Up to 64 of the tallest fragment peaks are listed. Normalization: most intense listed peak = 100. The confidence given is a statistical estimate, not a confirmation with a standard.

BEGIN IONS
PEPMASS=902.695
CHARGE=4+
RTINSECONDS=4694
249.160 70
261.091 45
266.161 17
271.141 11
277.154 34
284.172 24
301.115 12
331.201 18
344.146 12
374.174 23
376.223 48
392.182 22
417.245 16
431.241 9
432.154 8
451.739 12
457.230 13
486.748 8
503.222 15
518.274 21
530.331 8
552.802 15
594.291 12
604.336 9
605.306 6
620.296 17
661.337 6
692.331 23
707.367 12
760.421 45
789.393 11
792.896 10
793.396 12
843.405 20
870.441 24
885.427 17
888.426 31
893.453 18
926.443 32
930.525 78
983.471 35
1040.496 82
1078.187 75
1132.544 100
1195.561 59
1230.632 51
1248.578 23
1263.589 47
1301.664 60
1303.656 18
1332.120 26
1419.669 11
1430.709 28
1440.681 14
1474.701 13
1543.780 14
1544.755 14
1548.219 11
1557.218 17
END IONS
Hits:
#1 VLYIDIDIHHGDGVEEAFYTTDRVMTVSFHK | probable, 90%
Calculated mass: 3606.7453 Da | Matched intensity: 40% | Backbone bonds with an ion: 11 of 30 | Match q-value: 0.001 | Precursor neutral mass: 3606.751 Da | Residues whose order the peaks leave open: V1-L2, I6-I8, H10-F18, Y19-D22, R23-V27, H30-K31
Annotated peaks:
1132.544: y29 3+
1040.496: y27 3+
1078.187: y28 3+
376.223: b3
1263.589: y22 2+
888.426: y23 3+
1430.709: b13-H2O
1332.120: y23 2+
284.172: y2
392.182: internal-YID
518.274: y4
1303.656: y11-NH3
266.161: y2-H2O
552.802: y9 2+
457.230: internal-IDID
793.396: y13 2+ isotope
344.146: internal-DID
792.896: y13 2+
604.336: b5
431.241: y3

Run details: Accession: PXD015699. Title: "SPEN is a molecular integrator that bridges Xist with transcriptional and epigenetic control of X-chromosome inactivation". Sample organism: Mus musculus. Sample details: material: nuclear extract; extract: GFP-trap immunoprecipitate. Digest: trypsin. Spectra from Q Exactive HF-X, fragmentation method HCD.